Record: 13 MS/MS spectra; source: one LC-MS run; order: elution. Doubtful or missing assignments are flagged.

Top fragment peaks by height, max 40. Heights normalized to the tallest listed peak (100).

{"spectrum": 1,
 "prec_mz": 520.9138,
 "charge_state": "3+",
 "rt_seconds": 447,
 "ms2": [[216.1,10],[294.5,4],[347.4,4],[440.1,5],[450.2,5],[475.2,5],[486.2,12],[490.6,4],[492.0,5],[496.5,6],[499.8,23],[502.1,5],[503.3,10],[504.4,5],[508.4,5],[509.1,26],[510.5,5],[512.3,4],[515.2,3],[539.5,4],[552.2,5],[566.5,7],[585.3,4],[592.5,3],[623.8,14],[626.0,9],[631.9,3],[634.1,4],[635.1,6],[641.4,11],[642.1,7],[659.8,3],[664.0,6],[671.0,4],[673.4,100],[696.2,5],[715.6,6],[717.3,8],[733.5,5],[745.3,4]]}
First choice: SKVDDTSYNKQ[Deamidated]M[Oxidation]K
How sure: 0.45
Other candidates: SKVDDTSYN[Deamidated]KQM[Oxidation]K 0.40
Protein: Lipoprotein, FMN-binding protein (lp_1070, F9UMN8)
Measured neutral mass: 1559.720 Da
Ion assignments under the best match:
673.4  y(11)^2+
509.1  y(8)^2+
499.8  y(8)-H2O^2+
623.8  y(10)^2+
216.1  b(2)
733.5  b(7)

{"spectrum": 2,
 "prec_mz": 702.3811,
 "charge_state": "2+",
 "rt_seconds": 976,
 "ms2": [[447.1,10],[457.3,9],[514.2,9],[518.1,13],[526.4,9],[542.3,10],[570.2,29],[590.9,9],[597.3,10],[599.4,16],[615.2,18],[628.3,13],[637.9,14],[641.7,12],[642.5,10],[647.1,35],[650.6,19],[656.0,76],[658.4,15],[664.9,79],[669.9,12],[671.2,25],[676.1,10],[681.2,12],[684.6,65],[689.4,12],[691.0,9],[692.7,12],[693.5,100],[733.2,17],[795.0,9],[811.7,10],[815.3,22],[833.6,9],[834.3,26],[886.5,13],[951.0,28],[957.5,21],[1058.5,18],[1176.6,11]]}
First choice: LNKTLTGSAATGNVG
How sure: 0.99
Precursor error: +4.3 ppm
Explained intensity: 49%
Bond coverage: 10 of 14
Protein: Lipoprotein, FMN-binding protein (lp_1070, F9UMN8)
Measured neutral mass: 1402.748 Da
Ion assignments:
693.5  precursor-H2O^2+
664.9  b(14)^2+
570.2  b(5)
834.3  y(10)
671.2  b(6)
815.3  b(8)
957.5  b(10)
1058.5  b(11)
733.2  y(9)
886.5  b(9)
518.1  y(6)
1176.6  y(13)
447.1  y(5)
542.3  a(5)
676.1  y(8)
457.3  b(4)

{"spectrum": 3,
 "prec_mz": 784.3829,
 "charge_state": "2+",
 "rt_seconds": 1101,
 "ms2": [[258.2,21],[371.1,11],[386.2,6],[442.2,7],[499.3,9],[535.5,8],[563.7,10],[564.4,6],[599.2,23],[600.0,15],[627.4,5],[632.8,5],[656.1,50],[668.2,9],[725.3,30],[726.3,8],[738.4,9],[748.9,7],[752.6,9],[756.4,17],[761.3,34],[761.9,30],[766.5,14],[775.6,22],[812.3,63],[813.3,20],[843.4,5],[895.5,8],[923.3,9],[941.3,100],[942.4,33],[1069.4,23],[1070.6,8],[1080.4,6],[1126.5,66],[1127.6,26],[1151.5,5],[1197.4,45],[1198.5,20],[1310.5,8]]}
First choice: AWIAGKESGGS[Formyl]YSAR
How sure: 0.45
Other candidates: AWIAGKESGGSYS[Formyl]AR 0.40
Protein: Extracellular transglycosylase (lp_0304, F9UTQ8)
Measured neutral mass: 1566.751 Da
Ion assignments under the best match:
941.3  y(9)
1126.5  y(11)
812.3  y(8)
656.1  y(13)^2+
1197.4  y(12)
942.4  y(9) iso1
725.3  y(7)
1127.6  y(11) iso1
1069.4  y(10)
599.2  y(12)^2+ or a(6)
775.6  precursor-H2O^2+
258.2  b(2)
1198.5  y(12) iso1
813.3  y(8) iso1
756.4  b(7)
371.1  b(3)
563.7  y(11)^2+
499.3  b(5)
923.3  y(9)-H2O
668.2  y(6)
738.4  b(7)-H2O
1070.6  y(10) iso1
726.3  y(7) iso1
1310.5  y(13)
535.5  y(10)^2+
748.9  y(14)^2+
442.2  b(4)
627.4  b(6)
843.4  b(8)

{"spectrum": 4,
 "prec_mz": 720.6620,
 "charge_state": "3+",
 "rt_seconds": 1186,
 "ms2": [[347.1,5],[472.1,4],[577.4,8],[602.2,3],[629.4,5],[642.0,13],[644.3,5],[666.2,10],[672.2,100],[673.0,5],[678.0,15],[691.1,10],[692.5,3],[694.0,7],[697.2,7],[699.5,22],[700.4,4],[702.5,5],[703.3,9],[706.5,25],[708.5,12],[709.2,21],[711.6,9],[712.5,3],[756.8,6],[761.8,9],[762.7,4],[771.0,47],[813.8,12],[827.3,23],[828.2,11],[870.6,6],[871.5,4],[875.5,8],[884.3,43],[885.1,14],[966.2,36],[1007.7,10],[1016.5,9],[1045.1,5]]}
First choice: AGTYNLEEENYS[Formyl]HGYRTK
How sure: 0.70
Other candidates: AGTYNLEEENYSHGYRT[Formyl]K 0.10
Measured neutral mass: 2158.964 Da
Ion assignments under the best match:
672.2  b(17)^3+
771.0  y(12)^2+
884.3  y(14)^2+
966.2  y(15)^2+
706.5  y(11)^2+
827.3  y(13)^2+
642.0  y(10)^2+
691.1  y(17)-H2O^3+ or b(12)-H2O^2+
1007.7  b(17)^2+ or y(16)-H2O^2+
1016.5  y(16)^2+
577.4  y(9)^2+
875.5  y(14)-H2O^2+
1045.1  y(17)^2+
602.2  b(6)-H2O

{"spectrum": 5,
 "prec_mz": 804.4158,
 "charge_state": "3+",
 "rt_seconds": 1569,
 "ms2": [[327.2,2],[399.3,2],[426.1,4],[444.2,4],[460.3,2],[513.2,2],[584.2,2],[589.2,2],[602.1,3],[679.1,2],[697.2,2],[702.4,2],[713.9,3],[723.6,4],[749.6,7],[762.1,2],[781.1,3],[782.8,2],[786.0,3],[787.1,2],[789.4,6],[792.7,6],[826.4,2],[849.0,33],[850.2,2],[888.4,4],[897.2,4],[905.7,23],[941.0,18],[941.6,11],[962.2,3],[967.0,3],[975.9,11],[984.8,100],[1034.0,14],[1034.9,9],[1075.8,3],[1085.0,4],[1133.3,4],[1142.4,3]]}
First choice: AGDTVSAIAQAHNTSVS[Formyl]AIEKANK
How sure: 0.70
Other candidates: AGDTVSAIAQAHNTS[Formyl]VSAIEKANK 0.10
Protein: Extracellular transglycosylase (lp_0302, F9UTQ7)
Measured neutral mass: 2410.226 Da
Ion assignments under the best match:
984.8  y(19)^2+
849.0  y(16)^2+
905.7  y(17)^2+
941.0  y(18)^2+
1034.0  y(20)^2+
426.1  b(5)-H2O
888.4  y(8)
444.2  b(5)
713.9  y(13)^2+
602.1  b(7)
584.2  b(7)-H2O
513.2  b(6)-H2O
589.2  y(5)
702.4  y(6)
460.3  y(4)

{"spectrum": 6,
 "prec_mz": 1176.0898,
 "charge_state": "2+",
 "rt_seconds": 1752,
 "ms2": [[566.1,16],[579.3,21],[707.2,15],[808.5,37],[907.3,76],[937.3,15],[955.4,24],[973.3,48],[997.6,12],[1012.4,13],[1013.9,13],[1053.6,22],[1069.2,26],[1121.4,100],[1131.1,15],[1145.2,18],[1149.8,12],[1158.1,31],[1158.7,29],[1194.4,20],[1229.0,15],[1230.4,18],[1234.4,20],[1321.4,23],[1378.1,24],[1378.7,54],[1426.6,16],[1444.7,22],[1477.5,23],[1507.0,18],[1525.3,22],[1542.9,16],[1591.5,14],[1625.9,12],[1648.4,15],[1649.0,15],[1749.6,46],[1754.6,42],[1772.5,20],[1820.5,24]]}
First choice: TLTGSAATGNVGSIDVVTGATES[Formyl]SK
How sure: 0.40
Other candidates: TLTGSAATGNVGSIDVVTGATESS[Formyl]K 0.40; TLTGSAATGNVGSIDVVTGAT[Formyl]ESSK 0.10
Protein: Lipoprotein, FMN-binding protein (lp_1070, F9UMN8)
Measured neutral mass: 2350.165 Da
Ion assignments under the best match:
1121.4  y(11)
907.3  y(9)
1378.7  y(14)
973.3  b(11)
1749.6  y(18)
1754.6  b(20)-H2O
808.5  y(8)
1069.2  y(23)^2+
1820.5  y(19)
955.4  b(11)-H2O
1321.4  y(13)
1477.5  y(15)
1444.7  b(16)
579.3  y(5)
1772.5  b(20)
1234.4  y(12)
1230.4  b(14)
1426.6  b(16)-H2O
1648.4  y(17)
707.2  y(7)
1591.5  y(16)
1012.4  b(12)-H2O

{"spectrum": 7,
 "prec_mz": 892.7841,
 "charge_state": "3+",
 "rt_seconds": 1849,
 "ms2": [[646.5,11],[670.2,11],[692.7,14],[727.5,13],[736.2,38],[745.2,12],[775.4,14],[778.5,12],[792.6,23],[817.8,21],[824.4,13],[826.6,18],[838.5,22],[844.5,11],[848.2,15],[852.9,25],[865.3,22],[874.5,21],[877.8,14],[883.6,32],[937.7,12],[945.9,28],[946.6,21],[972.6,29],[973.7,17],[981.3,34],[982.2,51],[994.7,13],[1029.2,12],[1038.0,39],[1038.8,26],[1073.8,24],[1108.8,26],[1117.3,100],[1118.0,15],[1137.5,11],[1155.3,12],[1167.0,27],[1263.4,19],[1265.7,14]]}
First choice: AGDTVSAIAADHN[Deamidated]TTIDAIQQANHLK
How sure: 0.70
Other candidates: AGDTVSAIAADHNTTIDAIQQAN[Deamidated]HLK 0.05
Measured neutral mass: 2675.330 Da
Ion assignments under the best match:
1117.3  y(21)^2+
1038.0  y(19)^2+
981.3  y(18)^2+
972.6  b(11) or y(18)-H2O^2+
945.9  y(17)^2+
1167.0  y(22)^2+
852.9  y(15)^2+
1073.8  y(20)^2+
838.5  y(7)
1265.7  b(25)^2+ or y(24)-H2O^2+
745.2  y(21)^3+
1137.5  y(10)

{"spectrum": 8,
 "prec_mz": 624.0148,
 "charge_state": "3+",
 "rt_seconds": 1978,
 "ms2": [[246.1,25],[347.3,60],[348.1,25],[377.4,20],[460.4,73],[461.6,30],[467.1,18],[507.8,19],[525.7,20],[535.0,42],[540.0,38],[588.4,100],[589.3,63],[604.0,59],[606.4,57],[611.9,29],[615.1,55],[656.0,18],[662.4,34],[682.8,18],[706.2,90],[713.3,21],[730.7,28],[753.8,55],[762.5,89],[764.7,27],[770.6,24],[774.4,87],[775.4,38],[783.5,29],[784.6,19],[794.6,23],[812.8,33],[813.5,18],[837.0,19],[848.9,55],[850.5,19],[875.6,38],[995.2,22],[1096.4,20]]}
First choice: TPVKAGNLS[Formyl]VTWQLTAR
How sure: 0.25
Other candidates: T[Formyl]PVKAGNLSVTWQLTAR 0.05
Measured neutral mass: 1869.023 Da
Ion assignments under the best match:
588.4  y(5)
706.2  b(13)^2+
762.5  b(14)^2+
774.4  y(6)
460.4  y(4)
347.3  y(3)
848.9  b(16)^2+
775.4  y(6) iso1
540.0  b(11)-H2O^2+
875.6  y(7)
812.8  b(15)^2+
461.6  y(4) iso1
246.1  y(2)

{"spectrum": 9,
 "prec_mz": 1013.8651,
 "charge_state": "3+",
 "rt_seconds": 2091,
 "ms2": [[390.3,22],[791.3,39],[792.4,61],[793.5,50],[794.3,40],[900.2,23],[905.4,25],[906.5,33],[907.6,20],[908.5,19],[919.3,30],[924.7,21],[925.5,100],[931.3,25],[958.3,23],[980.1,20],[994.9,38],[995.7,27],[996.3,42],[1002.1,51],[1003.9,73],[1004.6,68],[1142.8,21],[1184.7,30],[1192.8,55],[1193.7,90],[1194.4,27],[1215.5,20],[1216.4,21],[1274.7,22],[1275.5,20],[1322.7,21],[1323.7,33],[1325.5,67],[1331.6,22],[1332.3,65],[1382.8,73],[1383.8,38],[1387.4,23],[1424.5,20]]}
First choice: TFQNYTQQLVQAAQAGNKSTIKIDN[Deamidated]GAK isolated at M+1
How sure: 0.70
Measured neutral mass: 3038.573 Da (M+1 peak)
Ion assignments:
1382.8  b(25)^2+
1325.5  b(24)^2+
1192.8  y(23)^2+
996.3  b(18)^2+
958.3  y(19)^2+
1274.7  y(24)^2+
390.3  y(4)
1331.6  y(25)^2+
1142.8  y(22)^2+
1322.7  y(25)-H2O^2+
980.1  y(27)^3+

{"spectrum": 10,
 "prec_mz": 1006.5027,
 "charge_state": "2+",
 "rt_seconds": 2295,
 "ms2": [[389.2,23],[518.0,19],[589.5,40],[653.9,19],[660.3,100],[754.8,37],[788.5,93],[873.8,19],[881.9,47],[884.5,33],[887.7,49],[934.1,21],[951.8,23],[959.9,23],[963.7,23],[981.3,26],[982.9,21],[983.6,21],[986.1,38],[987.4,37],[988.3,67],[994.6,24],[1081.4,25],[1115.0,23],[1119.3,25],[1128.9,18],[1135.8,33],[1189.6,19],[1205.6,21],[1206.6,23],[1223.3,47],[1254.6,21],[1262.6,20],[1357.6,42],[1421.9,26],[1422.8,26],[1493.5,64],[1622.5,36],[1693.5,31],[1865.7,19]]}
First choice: TFQNYTQQLVQAAQAGN[Deamidated]K isolated at M+1
How sure: 0.90
Explained intensity: 38%
Bond coverage: 7 of 17
Protein: Lipoprotein, FMN-binding protein (lp_1070, F9UMN8)
Measured neutral mass: 2010.991 Da (M+1 peak)
Ion assignments:
660.3  y(7)
788.5  y(8)
887.7  y(9)
881.9  y(16)^2+
1357.6  y(13)
589.5  y(6)
1422.8  b(12)
994.6  b(8)-NH3
1206.6  b(10)-NH3
1205.6  b(10)-H2O
983.6  a(8) or y(10)-NH3
518.0  y(5)

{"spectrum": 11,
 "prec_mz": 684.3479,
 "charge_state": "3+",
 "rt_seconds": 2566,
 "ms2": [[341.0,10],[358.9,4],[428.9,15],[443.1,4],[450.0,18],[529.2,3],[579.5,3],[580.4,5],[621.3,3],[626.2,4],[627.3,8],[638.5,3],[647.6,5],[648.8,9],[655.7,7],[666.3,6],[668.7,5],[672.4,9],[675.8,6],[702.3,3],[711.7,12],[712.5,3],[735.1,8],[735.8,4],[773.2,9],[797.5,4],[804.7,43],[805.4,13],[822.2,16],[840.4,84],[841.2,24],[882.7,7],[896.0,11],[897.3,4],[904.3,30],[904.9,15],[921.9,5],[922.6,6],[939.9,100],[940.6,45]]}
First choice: TAAQAWLDFISN[Deamidated]KTNQNK
How sure: 0.30
Other candidates: TAAQAWLDFISNKTN[Deamidated]QNK 0.30; TAAQAWLDFISNKTNQ[Deamidated]NK 0.15; TAAQAWLDFISNKTNQN[Deamidated]K 0.10
Protein: Maltodextrin-binding protein (mdxE, F9USY7)
Measured neutral mass: 2050.022 Da
Ion assignments under the best match:
939.9  y(16)^2+
840.4  y(14)^2+
804.7  y(13)^2+
904.3  y(15)^2+
711.7  y(12)^2+
896.0  b(16)^2+
627.3  y(16)^3+
443.1  b(5)

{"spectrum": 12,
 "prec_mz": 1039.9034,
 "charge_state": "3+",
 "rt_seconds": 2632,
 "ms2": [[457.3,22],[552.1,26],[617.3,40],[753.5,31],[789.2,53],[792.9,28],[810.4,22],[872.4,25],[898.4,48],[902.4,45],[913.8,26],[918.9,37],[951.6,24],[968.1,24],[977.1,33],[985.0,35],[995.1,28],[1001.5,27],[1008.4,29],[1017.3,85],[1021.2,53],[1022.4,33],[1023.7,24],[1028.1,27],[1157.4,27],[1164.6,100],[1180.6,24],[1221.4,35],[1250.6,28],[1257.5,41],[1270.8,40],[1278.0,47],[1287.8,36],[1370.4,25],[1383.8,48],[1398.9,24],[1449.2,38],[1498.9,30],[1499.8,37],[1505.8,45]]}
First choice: TYLLNHGVSTAIIDLGGNIYVLGDSPKGTK isolated at M+1
How sure: 0.90
Explained intensity: 50%
Bond coverage: 13 of 29
Protein: FAD:protein FMN transferase (apbE1, F9UMN9)
Measured neutral mass: 3116.688 Da (M+1 peak)
Ion assignments:
1164.6  y(11)
789.2  y(8)
898.4  b(8)
1383.8  b(13)
902.4  y(9)
1505.8  y(15)
1270.8  b(12)
617.3  y(6)
977.1  b(19)^2+
753.5  y(15)^2+
1498.9  b(14)
1250.6  b(24)^2+
792.9  y(24)^3+
1001.5  y(10)
1157.4  b(11)
913.8  y(27)^3+
1370.4  y(27)^2+
968.1  b(19)-H2O^2+
810.4  y(16)^2+

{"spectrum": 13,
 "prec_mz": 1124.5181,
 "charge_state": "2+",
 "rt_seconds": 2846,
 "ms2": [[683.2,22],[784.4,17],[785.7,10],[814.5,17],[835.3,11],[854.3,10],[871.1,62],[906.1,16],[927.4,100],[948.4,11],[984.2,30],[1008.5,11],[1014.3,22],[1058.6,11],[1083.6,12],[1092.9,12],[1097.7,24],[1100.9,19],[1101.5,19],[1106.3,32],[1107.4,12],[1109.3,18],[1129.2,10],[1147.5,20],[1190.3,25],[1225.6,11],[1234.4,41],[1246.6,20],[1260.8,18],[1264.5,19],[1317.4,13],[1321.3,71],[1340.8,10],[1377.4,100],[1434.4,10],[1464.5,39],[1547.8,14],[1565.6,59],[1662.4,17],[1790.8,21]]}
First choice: DNDLKDILSSYLSTSSSSS[Formyl]SN
How sure: 0.15
Other candidates: DNDLKDILSSYLSTSSSSSS[Formyl]N 0.15; DNDLKDILSSYLSTSSS[Formyl]SSSN 0.15; DNDLKDILSSYLSTSSSS[Formyl]SSN 0.15
Measured neutral mass: 2247.022 Da
Ion assignments under the best match:
927.4  b(8)
1377.4  b(12)
1321.3  y(13)
871.1  y(9)
1565.6  b(14)
1234.4  y(12)
1464.5  b(13)
984.2  y(10)
1014.3  b(9)
683.2  y(7) or b(6)-H2O
1790.8  y(17)
1147.5  y(11)
1246.6  b(11)-H2O
1264.5  b(11)
1101.5  b(10)
1662.4  y(16)
814.5  b(7)
784.4  y(8)
1547.8  y(15) or b(14)-H2O
1434.4  y(14)
854.3  y(9)-NH3

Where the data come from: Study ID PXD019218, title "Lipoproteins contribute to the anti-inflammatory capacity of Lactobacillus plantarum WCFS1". This one is from Lactiplantibacillus plantarum WCFS1. Experimental condition: strain: WCFS1; material: culture supernatant proteins; medium: chemically defined medium; extract: TCA precipitation, SDS-PAGE gel slices; genotype: lgt deletion mutant; fraction: gel slice 5. Proteins were cut into peptides with trypsin. MS instrument: LTQ Orbitrap | fragmentation: CID. Fragments were measured at unit resolution, so match them within 0.5 m/z.